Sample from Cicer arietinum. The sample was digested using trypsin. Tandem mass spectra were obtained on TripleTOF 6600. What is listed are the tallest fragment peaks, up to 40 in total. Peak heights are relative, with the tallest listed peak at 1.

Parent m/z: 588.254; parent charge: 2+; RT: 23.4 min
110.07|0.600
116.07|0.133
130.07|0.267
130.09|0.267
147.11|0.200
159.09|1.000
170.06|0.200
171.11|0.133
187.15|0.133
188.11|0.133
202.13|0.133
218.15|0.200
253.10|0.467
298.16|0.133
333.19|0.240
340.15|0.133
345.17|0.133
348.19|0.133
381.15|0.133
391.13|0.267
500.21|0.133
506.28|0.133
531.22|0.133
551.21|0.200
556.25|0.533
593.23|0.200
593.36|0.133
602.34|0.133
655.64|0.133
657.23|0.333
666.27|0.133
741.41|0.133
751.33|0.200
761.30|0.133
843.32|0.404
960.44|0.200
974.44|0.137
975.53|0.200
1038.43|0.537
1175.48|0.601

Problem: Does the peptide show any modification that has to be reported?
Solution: Yes. Mods: oxidation on M4.

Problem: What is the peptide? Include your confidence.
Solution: HDQM(ox)EWWK [strong]

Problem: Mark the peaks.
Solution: imm(H) = 110.07, y1-17 = 130.09, y1 = 147.11, imm(W) = 159.09, b2 = 253.10, y2 = 333.19, b3 = 381.15, internal DQM(ox) = 391.13, b5-64 = 593.23, b5 = 657.23, b6 = 843.32, y7-64 = 974.44, y7 = 1038.43, prec = 1175.48

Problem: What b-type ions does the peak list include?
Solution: b2, b3, b5 and b6.

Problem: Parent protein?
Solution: Protein BOBBER 1 (LOC101492432, A0A1S2Y449), residues 218 to 225.